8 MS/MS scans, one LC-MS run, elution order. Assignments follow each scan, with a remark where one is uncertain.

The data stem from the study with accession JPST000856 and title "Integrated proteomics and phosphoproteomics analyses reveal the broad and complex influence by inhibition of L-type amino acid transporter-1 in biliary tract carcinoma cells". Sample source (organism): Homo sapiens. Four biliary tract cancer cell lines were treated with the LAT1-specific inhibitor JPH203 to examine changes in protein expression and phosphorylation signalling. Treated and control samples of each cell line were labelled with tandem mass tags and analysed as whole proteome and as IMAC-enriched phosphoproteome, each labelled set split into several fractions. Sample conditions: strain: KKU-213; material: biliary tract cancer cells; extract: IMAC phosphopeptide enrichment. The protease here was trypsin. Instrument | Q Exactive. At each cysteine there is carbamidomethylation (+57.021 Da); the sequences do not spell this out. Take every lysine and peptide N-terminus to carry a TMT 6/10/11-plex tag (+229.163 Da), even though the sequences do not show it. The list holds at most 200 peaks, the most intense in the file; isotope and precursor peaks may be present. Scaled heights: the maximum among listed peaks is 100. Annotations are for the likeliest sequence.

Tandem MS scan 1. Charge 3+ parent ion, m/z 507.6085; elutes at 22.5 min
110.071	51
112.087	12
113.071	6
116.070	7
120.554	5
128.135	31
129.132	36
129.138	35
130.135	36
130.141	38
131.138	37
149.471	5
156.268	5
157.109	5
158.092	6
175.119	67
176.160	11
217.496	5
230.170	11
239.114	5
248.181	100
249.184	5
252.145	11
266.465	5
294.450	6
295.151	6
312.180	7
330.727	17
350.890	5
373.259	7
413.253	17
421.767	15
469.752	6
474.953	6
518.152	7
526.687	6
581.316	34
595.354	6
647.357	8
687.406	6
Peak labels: no ion series assigned
Match: unknown

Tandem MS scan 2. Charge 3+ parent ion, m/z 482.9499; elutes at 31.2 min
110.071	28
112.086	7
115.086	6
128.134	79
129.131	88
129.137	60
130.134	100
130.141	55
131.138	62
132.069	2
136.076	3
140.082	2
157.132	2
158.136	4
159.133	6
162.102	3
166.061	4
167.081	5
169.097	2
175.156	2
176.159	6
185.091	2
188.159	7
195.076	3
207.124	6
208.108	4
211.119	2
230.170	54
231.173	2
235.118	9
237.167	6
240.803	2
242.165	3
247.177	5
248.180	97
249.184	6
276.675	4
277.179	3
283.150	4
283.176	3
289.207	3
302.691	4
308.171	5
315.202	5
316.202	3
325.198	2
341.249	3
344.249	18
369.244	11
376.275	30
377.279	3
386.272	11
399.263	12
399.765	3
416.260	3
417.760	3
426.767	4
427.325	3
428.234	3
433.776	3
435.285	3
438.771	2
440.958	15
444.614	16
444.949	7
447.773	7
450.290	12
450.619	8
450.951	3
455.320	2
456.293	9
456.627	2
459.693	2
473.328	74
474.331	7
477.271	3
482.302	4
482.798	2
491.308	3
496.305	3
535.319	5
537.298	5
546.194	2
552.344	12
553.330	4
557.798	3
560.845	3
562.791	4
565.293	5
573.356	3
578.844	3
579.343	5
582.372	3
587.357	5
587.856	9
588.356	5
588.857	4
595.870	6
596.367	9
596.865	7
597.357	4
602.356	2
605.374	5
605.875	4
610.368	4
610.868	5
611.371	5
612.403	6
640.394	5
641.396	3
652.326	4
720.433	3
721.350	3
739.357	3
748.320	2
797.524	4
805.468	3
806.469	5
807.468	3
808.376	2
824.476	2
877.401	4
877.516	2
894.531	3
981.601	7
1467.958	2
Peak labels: no ion series assigned
Match: unknown

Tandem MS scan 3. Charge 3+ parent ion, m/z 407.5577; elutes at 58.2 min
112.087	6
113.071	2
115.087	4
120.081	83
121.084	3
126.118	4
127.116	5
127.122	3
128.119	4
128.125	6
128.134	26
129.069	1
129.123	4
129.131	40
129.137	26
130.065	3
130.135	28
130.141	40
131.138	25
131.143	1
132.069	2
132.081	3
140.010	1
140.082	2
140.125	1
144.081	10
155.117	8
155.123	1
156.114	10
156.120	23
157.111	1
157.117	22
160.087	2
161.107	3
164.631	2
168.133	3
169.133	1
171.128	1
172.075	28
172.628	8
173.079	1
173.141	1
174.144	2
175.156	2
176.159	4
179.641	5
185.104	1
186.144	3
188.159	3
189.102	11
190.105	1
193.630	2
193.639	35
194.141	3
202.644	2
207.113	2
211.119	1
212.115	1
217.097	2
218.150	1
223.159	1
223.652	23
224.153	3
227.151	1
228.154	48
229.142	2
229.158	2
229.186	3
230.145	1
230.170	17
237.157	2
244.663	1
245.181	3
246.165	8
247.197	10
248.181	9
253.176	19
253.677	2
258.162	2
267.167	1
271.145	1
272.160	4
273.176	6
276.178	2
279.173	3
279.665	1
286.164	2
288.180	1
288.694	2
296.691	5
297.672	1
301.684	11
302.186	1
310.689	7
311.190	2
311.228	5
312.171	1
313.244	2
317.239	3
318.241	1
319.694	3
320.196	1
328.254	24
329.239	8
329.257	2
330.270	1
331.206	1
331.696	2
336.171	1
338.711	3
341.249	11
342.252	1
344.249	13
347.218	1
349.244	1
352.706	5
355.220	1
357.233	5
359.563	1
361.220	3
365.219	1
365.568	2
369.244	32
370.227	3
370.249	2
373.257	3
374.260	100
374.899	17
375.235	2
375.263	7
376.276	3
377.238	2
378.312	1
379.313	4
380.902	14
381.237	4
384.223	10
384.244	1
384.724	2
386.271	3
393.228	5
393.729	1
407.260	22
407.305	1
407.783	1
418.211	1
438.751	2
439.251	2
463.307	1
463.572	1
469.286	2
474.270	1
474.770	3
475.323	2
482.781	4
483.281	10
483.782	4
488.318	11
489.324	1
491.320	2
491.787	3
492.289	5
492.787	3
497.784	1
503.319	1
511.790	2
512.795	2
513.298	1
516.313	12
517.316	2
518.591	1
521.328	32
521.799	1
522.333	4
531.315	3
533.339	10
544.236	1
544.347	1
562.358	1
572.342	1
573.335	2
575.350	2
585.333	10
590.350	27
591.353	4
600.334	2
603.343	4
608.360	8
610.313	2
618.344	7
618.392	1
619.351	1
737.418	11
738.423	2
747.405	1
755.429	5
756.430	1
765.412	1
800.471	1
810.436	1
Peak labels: no ion series assigned
Match: no reliable match

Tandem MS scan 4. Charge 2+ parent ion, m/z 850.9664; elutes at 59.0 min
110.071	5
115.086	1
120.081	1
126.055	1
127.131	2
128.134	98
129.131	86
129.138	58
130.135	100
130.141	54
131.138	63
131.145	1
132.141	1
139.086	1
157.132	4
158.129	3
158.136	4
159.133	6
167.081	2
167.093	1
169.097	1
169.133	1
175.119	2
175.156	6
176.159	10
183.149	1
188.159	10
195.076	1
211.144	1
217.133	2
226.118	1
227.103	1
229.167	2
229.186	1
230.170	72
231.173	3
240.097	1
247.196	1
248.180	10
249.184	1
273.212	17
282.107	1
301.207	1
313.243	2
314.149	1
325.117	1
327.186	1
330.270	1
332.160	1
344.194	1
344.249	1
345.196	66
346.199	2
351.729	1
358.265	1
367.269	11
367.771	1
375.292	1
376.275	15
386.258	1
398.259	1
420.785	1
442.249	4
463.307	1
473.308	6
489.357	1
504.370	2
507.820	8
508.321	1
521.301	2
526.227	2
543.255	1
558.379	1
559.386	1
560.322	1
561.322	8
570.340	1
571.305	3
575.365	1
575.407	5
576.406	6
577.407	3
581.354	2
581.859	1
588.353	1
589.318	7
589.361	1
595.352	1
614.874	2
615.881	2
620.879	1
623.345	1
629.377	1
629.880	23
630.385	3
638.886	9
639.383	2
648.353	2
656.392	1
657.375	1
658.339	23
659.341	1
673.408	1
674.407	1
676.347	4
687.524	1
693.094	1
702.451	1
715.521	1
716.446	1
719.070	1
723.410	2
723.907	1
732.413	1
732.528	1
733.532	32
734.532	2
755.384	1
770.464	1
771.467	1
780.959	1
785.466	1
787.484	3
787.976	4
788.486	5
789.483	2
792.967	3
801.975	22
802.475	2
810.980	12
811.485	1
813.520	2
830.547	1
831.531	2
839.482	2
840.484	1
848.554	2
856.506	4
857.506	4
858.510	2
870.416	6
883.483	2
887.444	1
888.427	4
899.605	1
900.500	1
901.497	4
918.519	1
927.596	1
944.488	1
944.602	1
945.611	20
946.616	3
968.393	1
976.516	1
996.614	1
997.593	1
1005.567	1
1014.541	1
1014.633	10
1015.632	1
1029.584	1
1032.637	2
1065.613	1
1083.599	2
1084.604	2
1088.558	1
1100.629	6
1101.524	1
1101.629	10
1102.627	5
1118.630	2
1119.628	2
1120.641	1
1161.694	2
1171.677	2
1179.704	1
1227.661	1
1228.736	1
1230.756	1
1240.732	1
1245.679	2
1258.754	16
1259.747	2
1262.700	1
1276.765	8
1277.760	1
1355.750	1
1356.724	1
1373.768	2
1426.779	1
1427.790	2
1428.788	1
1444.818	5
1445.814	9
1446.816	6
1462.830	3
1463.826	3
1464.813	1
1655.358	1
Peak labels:
| m/z | ion |
|---|---|
| 376.275 | y1 |
| 733.532 | y2 |
| 848.554 | y3 |
| 945.611 | y4 |
| 473.308 | y4++ |
| 1356.724 | y7 |
| 345.196 | b1 |
| 442.249 | b2 |
| 589.318 | b3 |
| 968.393 | b6 |
| 358.265 | y1-H2O |
| 715.521 | y2-H2O |
| 830.547 | y3-H2O |
| 831.531 | y3-NH3 |
| 927.596 | y4-H2O |
| 1014.633 | y5-H3PO4 |
| 507.820 | y5-H3PO4++ |
| 1161.694 | y6-H3PO4 |
| 581.354 | y6-H3PO4++ |
| 1258.754 | y7-H3PO4 |
| 629.880 | y7-H3PO4++ |
| 571.305 | b3-H2O |
| 658.339 | b4-H3PO4 |
| 755.384 | b5-H3PO4 |
| 870.416 | b6-H3PO4 |
| 561.322 | a3 |
| 801.975 | parent-H3PO4++ |
| 570.340 | int. PDK |
| 120.081 | immonium F |
| 230.170 | tag ion |
| 127.131 | reporter ion |
| 128.134 | reporter ion |
| 129.131 | reporter ion |
| 129.138 | reporter ion |
| 130.135 | reporter ion |
| 130.141 | reporter ion |
| 131.138 | reporter ion |
| 131.145 | reporter ion |
| 132.141 | reporter ion isotope |
| 231.173 | tag ion isotope |
| 346.199 | b1 isotope |
| 508.321 | y5-H3PO4++ isotope |
| 581.859 | y6-H3PO4++ isotope |
| 630.385 | y7-H3PO4++ isotope |
| 659.341 | b4-H3PO4 isotope |
| 734.532 | y2 isotope |
| 802.475 | parent-H3PO4++ isotope |
| 946.616 | y4 isotope |
| 1015.632 | y5-H3PO4 isotope |
| 1259.747 | y7-H3PO4 isotope |
Match: DPFS[+79.9663]PDKK (0.98)
Mods: phosphorylation on S4; Intensity explained: 71%; Backbone bonds with an ion: 7 of 7; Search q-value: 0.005; Protein match: Breast cancer metastasis-suppressor 1-like protein (BRMS1L, Q5PSV4); Location: 194-201

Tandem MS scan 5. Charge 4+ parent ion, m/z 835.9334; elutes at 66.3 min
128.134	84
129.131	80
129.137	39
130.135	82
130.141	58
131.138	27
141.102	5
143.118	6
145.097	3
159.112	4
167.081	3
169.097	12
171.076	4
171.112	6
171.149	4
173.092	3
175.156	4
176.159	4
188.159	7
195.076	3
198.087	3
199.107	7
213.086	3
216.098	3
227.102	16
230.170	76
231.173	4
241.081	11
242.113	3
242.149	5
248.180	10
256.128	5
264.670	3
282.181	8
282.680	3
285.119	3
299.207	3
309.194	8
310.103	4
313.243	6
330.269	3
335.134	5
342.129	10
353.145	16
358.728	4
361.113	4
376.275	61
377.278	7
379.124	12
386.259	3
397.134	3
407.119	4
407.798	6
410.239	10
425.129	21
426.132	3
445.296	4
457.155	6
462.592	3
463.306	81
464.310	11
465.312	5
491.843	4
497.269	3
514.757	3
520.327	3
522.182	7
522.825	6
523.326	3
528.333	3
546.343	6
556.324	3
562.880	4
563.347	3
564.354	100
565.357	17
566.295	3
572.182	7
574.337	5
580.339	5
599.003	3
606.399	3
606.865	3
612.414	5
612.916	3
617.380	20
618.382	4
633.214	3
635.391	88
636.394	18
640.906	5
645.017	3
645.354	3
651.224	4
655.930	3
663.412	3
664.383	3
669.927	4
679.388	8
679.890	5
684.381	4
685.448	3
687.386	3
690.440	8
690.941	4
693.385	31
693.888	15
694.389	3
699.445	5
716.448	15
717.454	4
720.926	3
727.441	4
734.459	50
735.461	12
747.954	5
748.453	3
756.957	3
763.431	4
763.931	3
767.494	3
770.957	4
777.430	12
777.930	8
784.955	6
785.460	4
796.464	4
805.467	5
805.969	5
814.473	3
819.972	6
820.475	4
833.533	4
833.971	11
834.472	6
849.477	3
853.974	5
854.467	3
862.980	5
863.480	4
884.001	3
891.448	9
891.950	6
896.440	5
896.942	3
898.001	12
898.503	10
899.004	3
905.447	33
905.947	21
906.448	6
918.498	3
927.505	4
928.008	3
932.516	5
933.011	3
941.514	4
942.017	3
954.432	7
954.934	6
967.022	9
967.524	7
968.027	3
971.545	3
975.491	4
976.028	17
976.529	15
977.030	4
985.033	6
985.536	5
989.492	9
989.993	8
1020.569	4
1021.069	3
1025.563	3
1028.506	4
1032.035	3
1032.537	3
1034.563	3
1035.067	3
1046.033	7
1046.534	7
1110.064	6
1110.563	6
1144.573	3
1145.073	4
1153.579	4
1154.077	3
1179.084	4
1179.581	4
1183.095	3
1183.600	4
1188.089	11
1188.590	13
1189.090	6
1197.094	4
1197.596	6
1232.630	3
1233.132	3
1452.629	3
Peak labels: no ion series assigned
Match: no confident match

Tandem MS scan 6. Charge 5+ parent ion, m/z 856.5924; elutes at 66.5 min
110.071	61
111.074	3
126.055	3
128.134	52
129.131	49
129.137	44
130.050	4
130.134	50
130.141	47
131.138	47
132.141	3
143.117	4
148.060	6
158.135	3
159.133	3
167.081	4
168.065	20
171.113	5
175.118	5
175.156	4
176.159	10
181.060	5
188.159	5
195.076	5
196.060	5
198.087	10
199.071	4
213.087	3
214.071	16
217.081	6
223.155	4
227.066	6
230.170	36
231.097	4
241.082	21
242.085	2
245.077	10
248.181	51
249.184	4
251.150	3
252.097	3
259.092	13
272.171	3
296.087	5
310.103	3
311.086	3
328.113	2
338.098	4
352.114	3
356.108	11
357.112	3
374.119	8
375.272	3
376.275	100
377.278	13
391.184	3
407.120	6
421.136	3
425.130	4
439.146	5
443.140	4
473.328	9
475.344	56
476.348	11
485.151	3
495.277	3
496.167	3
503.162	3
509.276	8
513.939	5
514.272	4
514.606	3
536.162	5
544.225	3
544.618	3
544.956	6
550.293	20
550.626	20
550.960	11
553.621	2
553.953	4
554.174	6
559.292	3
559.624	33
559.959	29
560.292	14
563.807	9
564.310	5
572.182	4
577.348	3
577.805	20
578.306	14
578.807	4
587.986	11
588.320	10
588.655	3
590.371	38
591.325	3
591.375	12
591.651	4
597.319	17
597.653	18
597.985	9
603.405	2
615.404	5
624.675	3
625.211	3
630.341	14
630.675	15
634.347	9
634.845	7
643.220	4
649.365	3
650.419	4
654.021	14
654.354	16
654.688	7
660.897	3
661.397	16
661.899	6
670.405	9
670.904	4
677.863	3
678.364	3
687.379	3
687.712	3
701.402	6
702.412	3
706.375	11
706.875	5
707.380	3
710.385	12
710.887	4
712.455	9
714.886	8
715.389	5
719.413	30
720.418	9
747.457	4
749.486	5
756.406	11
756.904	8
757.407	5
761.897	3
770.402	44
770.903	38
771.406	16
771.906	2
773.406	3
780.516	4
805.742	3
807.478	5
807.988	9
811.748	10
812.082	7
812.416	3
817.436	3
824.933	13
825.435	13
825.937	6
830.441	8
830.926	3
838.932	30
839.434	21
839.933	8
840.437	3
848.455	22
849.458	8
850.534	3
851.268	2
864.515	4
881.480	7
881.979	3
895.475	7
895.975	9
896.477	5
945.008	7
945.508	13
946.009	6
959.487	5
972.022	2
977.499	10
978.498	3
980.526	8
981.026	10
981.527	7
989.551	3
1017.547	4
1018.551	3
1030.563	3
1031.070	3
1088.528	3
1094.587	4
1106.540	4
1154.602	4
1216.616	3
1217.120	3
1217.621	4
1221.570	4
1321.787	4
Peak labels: no ion series assigned
Match: no confident match

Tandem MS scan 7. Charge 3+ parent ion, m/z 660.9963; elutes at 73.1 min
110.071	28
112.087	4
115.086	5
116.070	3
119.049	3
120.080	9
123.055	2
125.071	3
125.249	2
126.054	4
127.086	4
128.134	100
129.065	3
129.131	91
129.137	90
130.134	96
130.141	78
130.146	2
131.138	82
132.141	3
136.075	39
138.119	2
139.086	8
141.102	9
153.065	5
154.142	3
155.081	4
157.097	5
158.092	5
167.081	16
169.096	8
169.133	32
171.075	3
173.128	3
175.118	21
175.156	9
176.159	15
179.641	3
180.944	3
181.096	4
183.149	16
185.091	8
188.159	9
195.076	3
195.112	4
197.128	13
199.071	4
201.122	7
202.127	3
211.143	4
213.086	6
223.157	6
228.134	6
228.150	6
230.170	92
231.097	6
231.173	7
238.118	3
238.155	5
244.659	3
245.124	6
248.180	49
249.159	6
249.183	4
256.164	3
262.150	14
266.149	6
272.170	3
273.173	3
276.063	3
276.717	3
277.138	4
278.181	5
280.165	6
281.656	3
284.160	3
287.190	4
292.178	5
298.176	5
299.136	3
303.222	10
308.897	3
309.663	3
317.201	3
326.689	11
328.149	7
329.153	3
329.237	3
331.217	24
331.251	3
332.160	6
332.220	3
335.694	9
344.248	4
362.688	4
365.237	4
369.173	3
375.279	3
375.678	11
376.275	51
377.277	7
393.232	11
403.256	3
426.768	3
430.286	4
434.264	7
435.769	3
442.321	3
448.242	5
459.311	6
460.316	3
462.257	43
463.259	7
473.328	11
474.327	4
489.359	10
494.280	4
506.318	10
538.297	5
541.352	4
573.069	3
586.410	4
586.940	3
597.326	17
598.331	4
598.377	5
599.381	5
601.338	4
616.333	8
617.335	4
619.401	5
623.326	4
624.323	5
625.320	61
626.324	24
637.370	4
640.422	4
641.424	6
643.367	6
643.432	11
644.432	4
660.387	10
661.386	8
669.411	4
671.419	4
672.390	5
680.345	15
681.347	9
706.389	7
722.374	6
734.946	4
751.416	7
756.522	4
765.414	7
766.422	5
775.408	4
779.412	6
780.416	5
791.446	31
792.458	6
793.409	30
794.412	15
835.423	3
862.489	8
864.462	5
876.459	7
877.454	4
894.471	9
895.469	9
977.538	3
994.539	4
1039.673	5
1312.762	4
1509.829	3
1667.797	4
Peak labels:
| m/z | ion |
|---|---|
| 175.118 | y1 |
| 262.150 | y2 |
| 538.297 | y4 |
| 637.370 | y5 |
| 331.217 | b1 |
| 462.257 | b2 |
| 625.320 | b3 |
| 722.374 | b4 |
| 793.409 | b5 |
| 158.092 | y1-NH3 |
| 245.124 | y2-NH3 |
| 706.389 | y6-H3PO4 |
| 894.471 | y8-H3PO4 |
| 303.222 | a1 |
| 434.264 | a2 |
| 597.326 | a3 |
| 765.414 | a5 |
| 266.149 | int. PAP |
| 280.165 | int. PVT-H2O |
| 298.176 | int. PVT |
| 332.160 | int. YPA |
| 112.087 | immonium R-NH3 |
| 136.075 | immonium Y |
| 230.170 | tag ion |
| 128.134 | reporter ion |
| 129.131 | reporter ion |
| 129.137 | reporter ion |
| 130.134 | reporter ion |
| 130.141 | reporter ion |
| 130.146 | reporter ion |
| 131.138 | reporter ion |
| 132.141 | reporter ion isotope |
| 231.173 | tag ion isotope |
| 332.220 | b1 isotope |
| 463.259 | b2 isotope |
| 598.331 | a3 isotope |
| 626.324 | b3 isotope |
| 766.422 | a5 isotope |
| 794.412 | b5 isotope |
| 895.469 | y8-H3PO4 isotope |
Match: TMYPAPVTSS[+79.9663]VYLSR (0.70) / TMYPAPVTS[+79.9663]SVYLSR (0.15) / TMYPAPVT[+79.9663]SSVYLSR (0.15)
Protein match: Elongator complex protein 1 (ELP1, O95163); Location: 795-809

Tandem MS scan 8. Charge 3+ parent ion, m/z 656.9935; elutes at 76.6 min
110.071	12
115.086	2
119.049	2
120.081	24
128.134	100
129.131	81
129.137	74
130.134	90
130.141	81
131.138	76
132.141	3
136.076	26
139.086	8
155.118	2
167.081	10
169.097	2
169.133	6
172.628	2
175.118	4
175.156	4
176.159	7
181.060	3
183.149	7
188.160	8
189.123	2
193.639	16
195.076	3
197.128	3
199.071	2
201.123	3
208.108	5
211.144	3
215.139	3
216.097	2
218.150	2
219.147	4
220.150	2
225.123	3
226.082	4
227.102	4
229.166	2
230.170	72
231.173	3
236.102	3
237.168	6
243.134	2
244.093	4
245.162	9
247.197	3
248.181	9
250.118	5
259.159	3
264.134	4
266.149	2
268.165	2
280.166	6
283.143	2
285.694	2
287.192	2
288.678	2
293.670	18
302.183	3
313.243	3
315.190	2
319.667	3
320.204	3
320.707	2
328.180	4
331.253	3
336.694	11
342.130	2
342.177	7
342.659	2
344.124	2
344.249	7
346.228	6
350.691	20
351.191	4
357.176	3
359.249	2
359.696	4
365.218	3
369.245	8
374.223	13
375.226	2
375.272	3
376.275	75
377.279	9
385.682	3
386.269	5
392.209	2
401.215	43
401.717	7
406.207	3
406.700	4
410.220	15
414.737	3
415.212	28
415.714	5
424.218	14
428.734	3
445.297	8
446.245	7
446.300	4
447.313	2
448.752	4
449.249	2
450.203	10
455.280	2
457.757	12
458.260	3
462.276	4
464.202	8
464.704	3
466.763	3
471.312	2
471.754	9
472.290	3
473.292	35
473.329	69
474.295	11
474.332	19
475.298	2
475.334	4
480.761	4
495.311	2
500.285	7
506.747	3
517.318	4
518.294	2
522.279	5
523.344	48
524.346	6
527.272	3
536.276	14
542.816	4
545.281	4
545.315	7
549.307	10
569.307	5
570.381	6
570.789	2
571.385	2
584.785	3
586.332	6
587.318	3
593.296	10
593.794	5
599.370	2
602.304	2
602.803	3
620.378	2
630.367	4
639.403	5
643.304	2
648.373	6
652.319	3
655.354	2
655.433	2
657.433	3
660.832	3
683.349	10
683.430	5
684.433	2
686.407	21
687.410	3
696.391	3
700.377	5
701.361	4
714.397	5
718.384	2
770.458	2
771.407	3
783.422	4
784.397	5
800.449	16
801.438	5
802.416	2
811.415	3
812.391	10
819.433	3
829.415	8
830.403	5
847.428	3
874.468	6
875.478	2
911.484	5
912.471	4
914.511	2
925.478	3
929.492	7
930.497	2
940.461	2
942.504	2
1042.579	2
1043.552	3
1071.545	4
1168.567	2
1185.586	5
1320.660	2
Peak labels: no ion series assigned
Match: unidentified